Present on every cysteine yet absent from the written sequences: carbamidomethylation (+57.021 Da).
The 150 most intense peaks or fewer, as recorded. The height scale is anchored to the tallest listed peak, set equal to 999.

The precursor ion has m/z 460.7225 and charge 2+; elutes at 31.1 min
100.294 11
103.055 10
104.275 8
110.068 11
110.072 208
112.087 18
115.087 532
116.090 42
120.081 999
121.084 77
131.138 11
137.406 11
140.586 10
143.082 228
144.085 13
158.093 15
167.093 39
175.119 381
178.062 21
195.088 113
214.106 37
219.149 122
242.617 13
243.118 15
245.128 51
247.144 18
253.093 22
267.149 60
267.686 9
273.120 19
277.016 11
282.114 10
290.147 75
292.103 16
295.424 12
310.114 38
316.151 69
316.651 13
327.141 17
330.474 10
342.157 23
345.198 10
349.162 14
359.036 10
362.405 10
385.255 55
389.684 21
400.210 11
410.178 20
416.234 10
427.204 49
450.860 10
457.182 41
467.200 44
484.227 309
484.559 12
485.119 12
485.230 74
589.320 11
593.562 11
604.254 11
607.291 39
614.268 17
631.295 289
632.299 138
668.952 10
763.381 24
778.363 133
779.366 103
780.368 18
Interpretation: [Carbamyl]-VFFGHDR (confidence 99%)
Modified residues: carbamylation on the N-terminus; Chemical formula: C42H57N13O11; Mass error: +0.4 ppm; Intensity explained: 85%; Bond coverage: 6 of 6; Source protein: Trafficking protein particle complex subunit 8 (TRAPPC8, Q9Y2L5); Location: 677-683; Organism: Homo sapiens; Observed mass: 919.430 Da; Order not fixed by the main ion series: none
Peak labels:
m/z 110.072: imm(H)
m/z 112.087: imm(R-NH3)
m/z 115.087: a_1
m/z 116.090: a_1 13C
m/z 120.081: imm(F)
m/z 121.084: imm(F) 13C
m/z 143.082: b_1
m/z 144.085: b_1 13C
m/z 158.093: y_1-NH3
m/z 167.093: int GH-CO
m/z 175.119: y_1
m/z 195.088: int GH
m/z 242.617: y_4(2+)
m/z 253.093: int HD
m/z 273.120: y_2-NH3
m/z 290.147: b_2
m/z 310.114: int GHD
m/z 316.151: b_5(2+)
m/z 316.651: b_5(2+) 13C
m/z 342.157: int FGH
m/z 389.684: y_6(2+)
m/z 410.178: y_3-NH3
m/z 427.204: y_3
m/z 457.182: int FGHD
m/z 467.200: y_4-NH3
m/z 484.227: y_4
m/z 485.230: y_4 13C
m/z 614.268: y_5-NH3
m/z 631.295: b_5
m/z 632.299: b_5 13C
m/z 778.363: y_6
m/z 779.366: y_6 13C
m/z 780.368: y_6 13C2

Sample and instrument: The origin of the sample is Homo sapiens. The sample: strain: U1810; material: lung cancer cell line cells; time: 32 h after transfection; method: TMT-10plex, HiRIEF, Q Exactive. Digestion protease: trypsin. The method of fragmentation was HCD.